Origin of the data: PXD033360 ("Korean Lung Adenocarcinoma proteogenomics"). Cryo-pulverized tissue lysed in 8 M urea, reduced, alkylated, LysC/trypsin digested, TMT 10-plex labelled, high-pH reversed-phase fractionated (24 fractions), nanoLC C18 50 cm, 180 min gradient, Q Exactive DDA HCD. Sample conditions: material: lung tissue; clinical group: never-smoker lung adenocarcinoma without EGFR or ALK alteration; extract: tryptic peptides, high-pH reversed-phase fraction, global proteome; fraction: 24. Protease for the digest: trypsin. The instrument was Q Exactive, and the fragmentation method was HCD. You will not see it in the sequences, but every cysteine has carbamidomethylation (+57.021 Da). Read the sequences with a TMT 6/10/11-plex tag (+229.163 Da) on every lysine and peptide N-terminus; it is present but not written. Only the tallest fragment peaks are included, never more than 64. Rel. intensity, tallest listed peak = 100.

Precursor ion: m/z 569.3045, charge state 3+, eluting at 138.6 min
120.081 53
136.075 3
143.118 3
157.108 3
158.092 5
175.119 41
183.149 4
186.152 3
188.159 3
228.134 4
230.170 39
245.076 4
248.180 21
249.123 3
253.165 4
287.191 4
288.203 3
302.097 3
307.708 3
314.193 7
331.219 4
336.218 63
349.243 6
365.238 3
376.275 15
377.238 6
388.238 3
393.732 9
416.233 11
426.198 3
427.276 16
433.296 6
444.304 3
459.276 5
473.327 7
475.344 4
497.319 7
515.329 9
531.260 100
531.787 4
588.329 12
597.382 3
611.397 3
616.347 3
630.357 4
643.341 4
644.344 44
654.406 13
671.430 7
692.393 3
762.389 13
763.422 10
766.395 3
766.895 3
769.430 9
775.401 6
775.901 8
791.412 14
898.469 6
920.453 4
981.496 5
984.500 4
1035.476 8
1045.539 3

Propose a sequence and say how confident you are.
GEDLFEDGGIIRR
Estimated probability: 0.99

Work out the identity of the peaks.
120.081: immonium F, 157.108: y1-H2O, 158.092: y1-NH3, 175.119: y1, 228.134: int GGI, 230.170: cleaved tag, 245.076: int ED, 287.191: b1, 302.097: int EDG, 307.708: y5(2+), 314.193: y2-NH3, 331.219: y2, 336.218: y6(2+), 388.238: a2, 393.732: y7(2+), 416.233: b2, 427.276: y3-NH3, 444.304: y3, 531.260: b3, 531.787: y9(2+), 588.329: y10(2+), 597.382: y5-NH3, 616.347: a4, 644.344: b4, 654.406: y6-NH3, 671.430: y6, 763.422: a5, 766.395: b12(2+), 766.895: b12(2+) isotope, 769.430: y7-NH3, 791.412: b5, 898.469: y8-NH3, 920.453: b6, 1035.476: b7, 1045.539: y9-NH3

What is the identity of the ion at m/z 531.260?
You are looking at b3 at m/z 531.260, which corresponds to the first 3 residues (GED), charge 1+.

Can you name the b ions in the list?
b1, b2, b3, b4, b5, b6, b7 and b12.

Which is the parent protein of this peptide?
Peptidyl-prolyl cis-trans isomerase FKBP5 (FKBP5, Q13451), residues 139 to 151.